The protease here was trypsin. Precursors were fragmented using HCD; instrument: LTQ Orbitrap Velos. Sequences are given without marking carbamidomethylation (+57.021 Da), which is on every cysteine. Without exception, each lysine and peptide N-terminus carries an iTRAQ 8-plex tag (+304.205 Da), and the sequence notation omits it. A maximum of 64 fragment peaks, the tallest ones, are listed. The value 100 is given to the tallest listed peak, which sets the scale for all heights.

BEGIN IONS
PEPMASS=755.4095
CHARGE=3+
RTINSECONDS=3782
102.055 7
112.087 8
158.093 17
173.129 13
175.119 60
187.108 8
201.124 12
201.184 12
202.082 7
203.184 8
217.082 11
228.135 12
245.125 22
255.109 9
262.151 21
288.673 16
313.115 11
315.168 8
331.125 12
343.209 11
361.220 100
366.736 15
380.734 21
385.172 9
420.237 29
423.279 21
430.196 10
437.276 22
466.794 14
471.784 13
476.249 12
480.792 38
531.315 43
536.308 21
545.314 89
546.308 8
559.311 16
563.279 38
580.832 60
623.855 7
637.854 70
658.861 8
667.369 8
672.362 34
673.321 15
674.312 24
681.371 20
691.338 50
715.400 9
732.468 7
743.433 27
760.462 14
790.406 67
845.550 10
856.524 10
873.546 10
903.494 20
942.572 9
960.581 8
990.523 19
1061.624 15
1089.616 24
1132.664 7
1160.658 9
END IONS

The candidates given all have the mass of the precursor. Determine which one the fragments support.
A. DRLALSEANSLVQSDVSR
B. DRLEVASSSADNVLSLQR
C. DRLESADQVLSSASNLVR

Candidate A, DRLALSEANSLVQSDVSR.

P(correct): 0.99
Identified fragments: Imm-E at 102.055, Imm-R-NH3 at 112.087, y1-NH3 at 158.093, internal LS-CO at 173.129, y1 at 175.119, internal VS at 187.108, internal LS at 201.124, internal NS at 202.082, internal SE at 217.082, internal VQ at 228.135, y2-NH3 at 245.125, y2 at 262.151, b2²⁺ at 288.673, internal QSD-H2O at 313.115, internal NSL at 315.168, internal QSD at 331.125, y3-H2O at 343.209, y3 at 361.220, b4²⁺ at 380.734, b1 at 420.237, internal VQSD at 430.196, b5²⁺ at 437.276, b6-H2O²⁺ at 471.784, y4 at 476.249, b6²⁺ at 480.792, b7-H2O²⁺ at 536.308, b7²⁺ at 545.314, b2-NH3 at 559.311, y5 at 563.279, b8²⁺ at 580.832, b9²⁺ at 637.854, b10-H2O²⁺ at 672.362, y6-H2O at 673.321, y6-NH3 at 674.312, b10²⁺ at 681.371, y6 at 691.338, a4 at 732.468, b4-NH3 at 743.433, b4 at 760.462, y7 at 790.406, a5 at 845.550, b5-NH3 at 856.524, b5 at 873.546, y8 at 903.494, b6-H2O at 942.572, b6 at 960.581, y9 at 990.523, a7 at 1061.624, b7 at 1089.616, a8 at 1132.664, b8 at 1160.658